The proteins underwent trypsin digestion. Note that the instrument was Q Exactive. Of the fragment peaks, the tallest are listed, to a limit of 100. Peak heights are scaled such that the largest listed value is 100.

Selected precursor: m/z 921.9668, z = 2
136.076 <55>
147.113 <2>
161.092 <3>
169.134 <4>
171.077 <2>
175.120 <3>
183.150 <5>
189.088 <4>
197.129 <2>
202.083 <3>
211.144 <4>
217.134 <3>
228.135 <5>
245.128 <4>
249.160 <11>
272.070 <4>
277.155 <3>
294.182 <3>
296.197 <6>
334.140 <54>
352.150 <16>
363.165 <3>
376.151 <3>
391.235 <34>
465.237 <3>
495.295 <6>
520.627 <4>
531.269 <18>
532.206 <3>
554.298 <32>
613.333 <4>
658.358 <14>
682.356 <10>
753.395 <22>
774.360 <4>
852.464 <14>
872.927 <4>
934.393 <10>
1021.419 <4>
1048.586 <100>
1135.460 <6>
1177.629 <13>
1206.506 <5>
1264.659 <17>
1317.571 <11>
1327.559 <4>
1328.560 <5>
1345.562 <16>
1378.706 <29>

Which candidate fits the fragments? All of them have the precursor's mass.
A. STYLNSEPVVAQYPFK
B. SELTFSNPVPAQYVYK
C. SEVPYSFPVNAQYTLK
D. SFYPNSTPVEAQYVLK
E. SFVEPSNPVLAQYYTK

A (STYLNSEPVVAQYPFK). A count of matched b and y ions gives 14 for A, 1 for B, 1 for C, 1 for D and 1 for E.

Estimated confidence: 0.99
Peak assignments: 136.076: Imm-Y, 147.113: y1, 161.092: a2, 169.134: internal PV-CO, 171.077: b2-H2O, 189.088: b2, 197.129: internal PV, 202.083: internal NS, 217.134: internal PF-CO, 228.135: internal LN, 245.128: internal PF, 277.155: y2-NH3, 294.182: y2, 296.197: internal PVV, 334.140: b3-H2O, 352.150: b3, 363.165: internal AQY, 391.235: y3, 465.237: b4, 495.295: internal PVVAQ, 554.298: y4, 658.358: internal PVVAQY, 682.356: y5, 753.395: y6, 852.464: y7, 1048.586: y9, 1177.629: y10, 1264.659: y11, 1378.706: y12